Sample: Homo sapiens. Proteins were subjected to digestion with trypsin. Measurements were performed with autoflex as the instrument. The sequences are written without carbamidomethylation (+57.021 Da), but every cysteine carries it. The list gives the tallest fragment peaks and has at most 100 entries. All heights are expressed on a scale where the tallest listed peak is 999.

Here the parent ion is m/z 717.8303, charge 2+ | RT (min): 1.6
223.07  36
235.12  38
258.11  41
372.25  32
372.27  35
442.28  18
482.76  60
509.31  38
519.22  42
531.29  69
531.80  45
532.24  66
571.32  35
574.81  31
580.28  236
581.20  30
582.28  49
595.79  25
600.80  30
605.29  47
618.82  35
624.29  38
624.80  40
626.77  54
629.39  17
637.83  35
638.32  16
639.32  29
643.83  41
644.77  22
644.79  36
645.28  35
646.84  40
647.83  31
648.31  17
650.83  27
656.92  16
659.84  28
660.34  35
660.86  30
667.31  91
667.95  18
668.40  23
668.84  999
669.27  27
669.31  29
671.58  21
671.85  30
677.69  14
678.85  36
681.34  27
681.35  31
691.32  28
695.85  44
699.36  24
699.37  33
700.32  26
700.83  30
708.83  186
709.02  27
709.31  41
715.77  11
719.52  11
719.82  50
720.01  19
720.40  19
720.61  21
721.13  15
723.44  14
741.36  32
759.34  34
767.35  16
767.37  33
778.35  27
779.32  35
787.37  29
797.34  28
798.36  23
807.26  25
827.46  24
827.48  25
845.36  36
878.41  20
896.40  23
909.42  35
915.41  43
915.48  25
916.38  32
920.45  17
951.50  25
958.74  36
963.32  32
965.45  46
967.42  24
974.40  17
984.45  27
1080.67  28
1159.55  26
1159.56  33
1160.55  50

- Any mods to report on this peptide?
  Yes. To be listed: phosphorylation on S9.

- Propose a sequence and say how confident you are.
  TSSPHKEES(ph)PKK
ID confidence: firm, 99%
Other possibilities: n/a

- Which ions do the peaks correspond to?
  235.12 PH internal; 258.11 b3-H2O; 372.25 y3; 482.76 y8-H3PO4 2+; 531.29 y9-H3PO4 2+; 574.81 y10-H3PO4 2+; 580.28 y9 2+; 595.79 b11-H3PO4 2+; 638.32 b6; 644.79 b11 2+; 667.31 y11 2+; 668.84 prec-H3PO4 2+; 699.36 y6-H3PO4; 708.83 prec-H2O 2+; 709.31 prec-NH3 2+; 767.37 b7; 779.32 y6-H2O; 797.34 y6; 827.46 y7-H3PO4; 878.41 b8-H2O; 896.40 b8; 965.45 b9-H3PO4; 1159.55 y9

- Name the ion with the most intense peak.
  The peak at m/z 668.84 belongs to prec-H3PO4 2+, i.e. the whole peptide after loss of phosphoric acid.